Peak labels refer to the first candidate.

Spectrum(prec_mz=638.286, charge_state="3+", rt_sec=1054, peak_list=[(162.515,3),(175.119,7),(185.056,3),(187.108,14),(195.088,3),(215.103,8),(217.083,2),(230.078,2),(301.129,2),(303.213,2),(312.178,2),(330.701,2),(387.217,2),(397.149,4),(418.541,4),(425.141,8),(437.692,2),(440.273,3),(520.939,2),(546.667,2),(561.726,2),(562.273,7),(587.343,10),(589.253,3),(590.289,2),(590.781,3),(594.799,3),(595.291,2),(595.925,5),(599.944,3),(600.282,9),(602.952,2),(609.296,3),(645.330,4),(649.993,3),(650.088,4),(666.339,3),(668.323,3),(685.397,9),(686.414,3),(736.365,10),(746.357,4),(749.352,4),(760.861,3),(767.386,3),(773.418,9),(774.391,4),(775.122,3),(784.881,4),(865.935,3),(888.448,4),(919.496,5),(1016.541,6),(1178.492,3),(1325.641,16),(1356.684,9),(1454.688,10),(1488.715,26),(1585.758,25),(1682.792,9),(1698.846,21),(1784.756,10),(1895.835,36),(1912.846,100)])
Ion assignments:
- y2 +RK, 303.213
- y3 +H, 440.273
- y4 +F, 587.343
- y5 +W, 773.418
- y5++, 387.217
- y6 +D, 888.448
- y7 +K, 1016.541
- y9++ +GD, 594.799
- y10 +H, 1325.641
- y11 +Y, 1488.715
- y13 +GH, 1682.792
- y14+++ +D, 599.944
- b4, 425.141
- a4, 397.149
- prec, 1912.846
Sequence: DDGHYHGDKDWFHRK
How sure: 0.99
Elemental formula: C85H113N27O25
Calculated monoisotopic mass: 1911.8401 Da
Explained intensity: 42%
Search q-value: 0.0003
Source protein: Transgelin-3 (LOC113094238, A0A6P6P4Q6)
Residues: 140-154
Order not fixed by the main ion series: G3-H4, G7-D8, R14-K15

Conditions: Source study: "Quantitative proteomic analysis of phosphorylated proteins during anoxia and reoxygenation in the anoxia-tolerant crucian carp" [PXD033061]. Source species: Carassius carassius. Recorded for this sample: material: brain; extract: phosphopeptides (TiO2 enrichment). Proteins were subjected to digestion with trypsin. Instrument = Q Exactive.